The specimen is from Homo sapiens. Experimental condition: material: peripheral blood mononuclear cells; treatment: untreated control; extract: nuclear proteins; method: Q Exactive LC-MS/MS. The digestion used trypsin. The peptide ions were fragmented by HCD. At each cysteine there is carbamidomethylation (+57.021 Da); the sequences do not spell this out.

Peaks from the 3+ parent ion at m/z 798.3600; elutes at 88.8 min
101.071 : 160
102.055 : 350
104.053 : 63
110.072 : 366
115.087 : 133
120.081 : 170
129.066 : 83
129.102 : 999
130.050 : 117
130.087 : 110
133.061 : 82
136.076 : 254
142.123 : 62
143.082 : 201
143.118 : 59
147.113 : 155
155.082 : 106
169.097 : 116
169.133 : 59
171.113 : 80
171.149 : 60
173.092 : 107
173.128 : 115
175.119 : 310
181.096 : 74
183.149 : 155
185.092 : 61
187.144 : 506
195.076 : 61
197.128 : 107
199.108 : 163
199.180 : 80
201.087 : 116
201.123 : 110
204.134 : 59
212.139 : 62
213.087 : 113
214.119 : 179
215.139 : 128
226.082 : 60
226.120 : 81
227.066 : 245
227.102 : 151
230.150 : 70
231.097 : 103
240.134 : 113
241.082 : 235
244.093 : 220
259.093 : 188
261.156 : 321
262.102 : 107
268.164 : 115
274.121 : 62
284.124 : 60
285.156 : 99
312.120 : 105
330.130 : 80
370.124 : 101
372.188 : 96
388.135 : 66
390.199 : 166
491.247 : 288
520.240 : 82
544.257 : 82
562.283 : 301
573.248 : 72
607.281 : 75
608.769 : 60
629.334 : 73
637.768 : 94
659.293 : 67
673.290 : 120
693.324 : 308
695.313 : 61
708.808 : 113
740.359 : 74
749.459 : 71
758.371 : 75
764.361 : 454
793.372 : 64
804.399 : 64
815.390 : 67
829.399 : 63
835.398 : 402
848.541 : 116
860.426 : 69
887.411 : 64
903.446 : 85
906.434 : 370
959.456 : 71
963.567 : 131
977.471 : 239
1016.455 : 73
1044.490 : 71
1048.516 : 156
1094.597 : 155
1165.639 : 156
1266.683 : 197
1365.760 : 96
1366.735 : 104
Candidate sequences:
- (+42.01)-SDQKKEEEEEAAAAAAMATEGGK	0.90
Modifications: acetylation on the N-terminus
Chemical formula: C96H157N27O42S
Monoisotopic mass: 2392.0700 Da
Precursor error: -4.9 ppm
Bond coverage: 18 of 22
Protein: Transcription factor Sp4 (SP4, Q02446)
Residues: 2-24
Measured neutral mass: 2392.058 Da
Explained peaks: 129.102 y1-H2O+, 764.361 y8+, 835.398 y9+, 906.434 y10+, 102.055 a1+, 261.156 y3+, 693.324 y7+, 562.283 y6+, 491.247 y5+, 227.066 b2-H2O+, 977.471 y11+, 244.093 int EGG, 214.119 int AAA, 390.199 y4+, 101.071 immonium Q, 1048.516 y12+, 147.113 y1+, 673.290 b11++, 130.050 b1+, 708.808 b12++, 130.087 y1-NH3+, 312.120 int EEA-H2O, 370.124 int EEE-H2O, 285.156 int AAAA, 372.188 y4-H2O+, 637.768 b10++, 330.130 int EEA, 758.371 b6+, 740.359 b6-H2O+, 1016.455 b8+, 573.248 b9++, 959.456 y11-H2O+, 388.135 int EEE, 887.411 b7+, 104.053 immonium M, 274.121 int AAM, 226.082 int EGG-H2O, 204.134 y2+